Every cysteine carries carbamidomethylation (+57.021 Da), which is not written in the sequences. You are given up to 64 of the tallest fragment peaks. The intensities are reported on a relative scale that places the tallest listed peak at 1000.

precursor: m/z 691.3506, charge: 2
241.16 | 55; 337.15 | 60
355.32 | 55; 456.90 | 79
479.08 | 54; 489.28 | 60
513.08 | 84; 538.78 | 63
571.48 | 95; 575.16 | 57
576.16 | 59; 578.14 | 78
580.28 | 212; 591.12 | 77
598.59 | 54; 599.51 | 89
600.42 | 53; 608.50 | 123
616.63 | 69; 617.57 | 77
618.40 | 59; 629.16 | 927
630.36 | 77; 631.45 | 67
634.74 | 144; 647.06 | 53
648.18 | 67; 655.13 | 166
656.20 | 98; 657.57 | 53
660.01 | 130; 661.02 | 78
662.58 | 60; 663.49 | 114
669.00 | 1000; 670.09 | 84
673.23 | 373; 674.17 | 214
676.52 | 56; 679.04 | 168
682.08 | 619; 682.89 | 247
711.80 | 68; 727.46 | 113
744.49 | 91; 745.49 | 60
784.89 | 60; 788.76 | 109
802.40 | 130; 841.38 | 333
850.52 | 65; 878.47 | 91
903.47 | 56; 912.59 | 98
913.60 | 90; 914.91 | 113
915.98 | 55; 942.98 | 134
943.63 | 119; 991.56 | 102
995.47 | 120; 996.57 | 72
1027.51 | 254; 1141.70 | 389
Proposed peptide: (+26)-ITNWNFTNFAK 65%
Neutral mass: 1380.687 Da
Identified fragments: b2 (241.16), b3-H2O (337.15), y9++ (571.48), y5 (580.28), p-H2O++ (682.08), y6 (727.46), b6 (802.40), y7 (841.38), b7 (903.47), y8 (1027.51), y9 (1141.70)

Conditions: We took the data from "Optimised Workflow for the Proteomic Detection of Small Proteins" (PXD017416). Species of origin: Bacillus subtilis subsp. subtilis str. 168. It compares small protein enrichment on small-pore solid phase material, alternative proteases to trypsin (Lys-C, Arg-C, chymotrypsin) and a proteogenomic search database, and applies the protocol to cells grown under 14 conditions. The proteins were cleaved with trypsin. Fragmentation was carried out by CID. Fragment tolerance: 0.5 m/z.